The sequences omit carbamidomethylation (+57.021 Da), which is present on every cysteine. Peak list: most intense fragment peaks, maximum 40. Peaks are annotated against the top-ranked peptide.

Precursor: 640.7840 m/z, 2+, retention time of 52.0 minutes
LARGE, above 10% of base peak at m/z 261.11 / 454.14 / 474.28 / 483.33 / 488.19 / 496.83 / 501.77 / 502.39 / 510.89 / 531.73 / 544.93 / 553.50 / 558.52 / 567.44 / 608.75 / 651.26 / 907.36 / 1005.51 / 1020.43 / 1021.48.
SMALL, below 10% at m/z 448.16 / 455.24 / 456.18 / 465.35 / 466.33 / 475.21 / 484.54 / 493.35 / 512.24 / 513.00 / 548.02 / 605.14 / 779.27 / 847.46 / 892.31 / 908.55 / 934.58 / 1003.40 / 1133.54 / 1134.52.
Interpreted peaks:
y2	261.11
y4	502.39
y7	847.46
y8	934.58
y9 2+	548.02
y10 2+	605.14
b6	651.26
b7	779.27
b8	907.36
b8 2+	454.14
b9	1020.43
b9 2+	510.89
b10	1133.54
b10 2+	567.44
b9-NH3	1003.40
b8 isotope	908.55
b9 isotope	1021.48
b10 isotope	1134.52
Candidate peptides:
1. ADCSGCKQLIE (0.99)
Modified residues: only the fixed ones; Elemental formula: C50H85N15O20S2; Bonds covered: 9 of 10; Protein: Chromatin-associated protein swi6 (swi6, P40381); Protein positions: 119-129; Residues whose order the peaks leave open: G5-C6

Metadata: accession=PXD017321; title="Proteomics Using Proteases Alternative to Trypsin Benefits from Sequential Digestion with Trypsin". Sample organism: Schizosaccharomyces pombe OY26. Recorded for this sample: strain: oy26; material: whole cell lysate; extract: in-gel digest with GluC. The sample was digested using Glu-C. MS instrument: LTQ Orbitrap Elite | fragmentation: CID. Low-resolution MS/MS; allow 0.5 m/z on fragment masses.